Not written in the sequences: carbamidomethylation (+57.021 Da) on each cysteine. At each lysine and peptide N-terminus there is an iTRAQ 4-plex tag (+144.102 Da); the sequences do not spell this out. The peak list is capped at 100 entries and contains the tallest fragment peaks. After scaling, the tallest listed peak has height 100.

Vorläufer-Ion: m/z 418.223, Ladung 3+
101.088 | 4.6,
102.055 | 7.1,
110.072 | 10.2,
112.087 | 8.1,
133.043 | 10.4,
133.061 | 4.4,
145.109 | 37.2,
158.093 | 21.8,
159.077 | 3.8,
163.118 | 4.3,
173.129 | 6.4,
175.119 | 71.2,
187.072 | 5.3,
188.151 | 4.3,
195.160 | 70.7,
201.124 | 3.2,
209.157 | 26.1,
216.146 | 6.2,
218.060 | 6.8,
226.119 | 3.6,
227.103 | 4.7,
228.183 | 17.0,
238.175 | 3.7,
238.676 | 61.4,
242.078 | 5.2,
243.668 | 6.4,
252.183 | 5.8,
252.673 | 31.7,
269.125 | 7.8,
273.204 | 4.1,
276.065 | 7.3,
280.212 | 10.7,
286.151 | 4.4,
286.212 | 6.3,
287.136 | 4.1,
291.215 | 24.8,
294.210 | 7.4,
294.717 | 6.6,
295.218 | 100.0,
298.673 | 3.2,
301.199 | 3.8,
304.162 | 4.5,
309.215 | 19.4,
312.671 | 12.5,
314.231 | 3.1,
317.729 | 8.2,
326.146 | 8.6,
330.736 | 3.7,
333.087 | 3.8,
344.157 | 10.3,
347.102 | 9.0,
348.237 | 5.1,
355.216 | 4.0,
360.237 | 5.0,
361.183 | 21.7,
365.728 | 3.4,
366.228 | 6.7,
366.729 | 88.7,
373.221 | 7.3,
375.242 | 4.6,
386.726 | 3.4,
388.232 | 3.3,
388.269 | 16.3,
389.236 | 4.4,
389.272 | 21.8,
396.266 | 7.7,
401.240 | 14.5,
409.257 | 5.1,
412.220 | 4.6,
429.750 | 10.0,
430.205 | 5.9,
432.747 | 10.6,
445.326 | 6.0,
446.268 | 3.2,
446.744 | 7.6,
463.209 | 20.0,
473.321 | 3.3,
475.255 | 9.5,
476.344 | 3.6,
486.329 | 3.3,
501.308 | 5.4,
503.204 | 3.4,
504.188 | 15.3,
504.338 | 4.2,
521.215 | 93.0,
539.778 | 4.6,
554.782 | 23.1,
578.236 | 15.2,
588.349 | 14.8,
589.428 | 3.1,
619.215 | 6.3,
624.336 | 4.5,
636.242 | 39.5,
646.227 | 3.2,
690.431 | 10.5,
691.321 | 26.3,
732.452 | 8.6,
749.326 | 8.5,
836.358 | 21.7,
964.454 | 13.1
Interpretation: KSLDCGER (confidence 0.99)
Modifications: only the fixed ones
Chemical formula: C45[13C]6H89N15[15N]2O17S
Theoretical neutral mass: 1251.6485 Da
Matched intensity: 48%
Backbone bonds with an ion: 7 of 7
Protein match: Izumo sperm-egg fusion protein 1 (Izumo1, Q9D9J7)
Residues: 161-168
Measured neutral mass: 1251.647 Da
Order not fixed by the main ion series: none
Peak assignments: {"y4": 521.215, "b4(2+)": 366.729, "y1": 175.119, "y5": 636.242, "whole tag": 145.109, "b2(2+)": 252.673, "b1(2+)": 209.157, "y1-NH3": 158.093, "y3": 361.183, "y7": 836.358, "b3(2+)": 309.215, "y4-NH3": 504.188, "imm C(cam)": 133.043, "y3-NH3": 344.157, "b6(2+)": 475.255, "int CGE": 347.102, "b4": 732.452, "y6": 749.326, "imm R-NH3": 112.087, "b5(2+)": 446.744, "int DC": 276.065, "imm E": 102.055, "int CG": 218.060, "b2-H2O(2+)": 243.668, "int SL-CO": 173.129, "y5-NH3": 619.215, "int GE": 187.072, "prec-H2O(3+)": 412.220, "b7(2+)": 539.778, "y2": 304.162, "y2-H2O": 286.151, "b2": 504.338, "y2-NH3": 287.136, "int GE-CO": 159.077, "int DCG": 333.087, "a2": 476.344, "y4-H2O": 503.204, "b2-H2O": 486.329, "int SL": 201.124, "a3": 589.428}

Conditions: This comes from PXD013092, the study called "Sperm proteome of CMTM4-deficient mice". The sample analysed here came from Mus musculus. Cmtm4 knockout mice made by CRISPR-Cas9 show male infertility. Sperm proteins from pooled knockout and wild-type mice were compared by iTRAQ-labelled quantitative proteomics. Conditions of this sample: material: sperm; itraq mix: Cmtm4 knockout and wild type. The proteins underwent trypsin digestion. The instrument in this experiment was Q Exactive.